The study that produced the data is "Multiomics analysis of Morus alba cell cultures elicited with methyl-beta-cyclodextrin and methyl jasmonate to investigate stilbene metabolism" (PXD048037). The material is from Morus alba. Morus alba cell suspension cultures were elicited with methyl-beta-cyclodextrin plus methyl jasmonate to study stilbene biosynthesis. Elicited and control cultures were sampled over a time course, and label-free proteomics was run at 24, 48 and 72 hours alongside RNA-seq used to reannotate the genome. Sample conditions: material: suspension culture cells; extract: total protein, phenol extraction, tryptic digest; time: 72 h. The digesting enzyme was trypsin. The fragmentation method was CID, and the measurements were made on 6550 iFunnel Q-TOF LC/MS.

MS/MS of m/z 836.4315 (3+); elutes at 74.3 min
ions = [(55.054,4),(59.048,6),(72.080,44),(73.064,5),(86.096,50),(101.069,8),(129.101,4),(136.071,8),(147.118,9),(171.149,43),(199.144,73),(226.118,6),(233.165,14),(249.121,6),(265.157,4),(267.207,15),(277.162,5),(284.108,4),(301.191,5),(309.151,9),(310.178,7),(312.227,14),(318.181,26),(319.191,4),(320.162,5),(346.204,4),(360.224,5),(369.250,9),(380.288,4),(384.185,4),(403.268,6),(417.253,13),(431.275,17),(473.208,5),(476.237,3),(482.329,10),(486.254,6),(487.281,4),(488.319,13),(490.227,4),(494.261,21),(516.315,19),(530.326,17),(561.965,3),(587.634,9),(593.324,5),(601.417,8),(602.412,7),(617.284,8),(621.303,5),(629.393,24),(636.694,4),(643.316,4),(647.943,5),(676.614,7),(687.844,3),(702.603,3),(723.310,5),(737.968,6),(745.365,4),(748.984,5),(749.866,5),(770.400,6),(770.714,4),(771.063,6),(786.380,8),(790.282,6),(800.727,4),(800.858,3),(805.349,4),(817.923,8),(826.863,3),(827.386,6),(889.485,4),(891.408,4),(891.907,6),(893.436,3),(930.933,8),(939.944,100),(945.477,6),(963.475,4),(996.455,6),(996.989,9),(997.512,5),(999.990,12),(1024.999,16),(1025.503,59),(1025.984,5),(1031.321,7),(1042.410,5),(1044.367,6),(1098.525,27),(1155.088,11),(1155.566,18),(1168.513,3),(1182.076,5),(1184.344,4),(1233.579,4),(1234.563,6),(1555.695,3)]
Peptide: VVIFGLPGAYTGVC[+57.0215]SQQHVPSYK
Probability: 0.98
PTMs: carbamidomethylation on C14
Formula: C115H175N29O32S
Calculated monoisotopic mass: 2506.2679 Da
Explained intensity: 51%
Backbone bonds with an ion: 11 of 22
Ions assigned: 310.178 = y2; 494.261 = y4; 593.324 = y5; 1233.579 = y10; 617.284 = y10++; 827.386 = y14++; 891.408 = y16++; 939.944 = y17++; 1024.999 = y19++; 1098.525 = y20++; 1155.088 = y21++; 199.144 = b2; 312.227 = b3; 516.315 = b5; 629.393 = b6; 129.101 = y1-H2O; 930.933 = y17-H2O++; 171.149 = a2; 488.319 = a5; 226.118 = internal PGA; 318.181 = internal IFG; 490.227 = internal PGAYT; 72.080 = V immonium; 86.096 = L/I immonium; 891.907 = y16++ iso1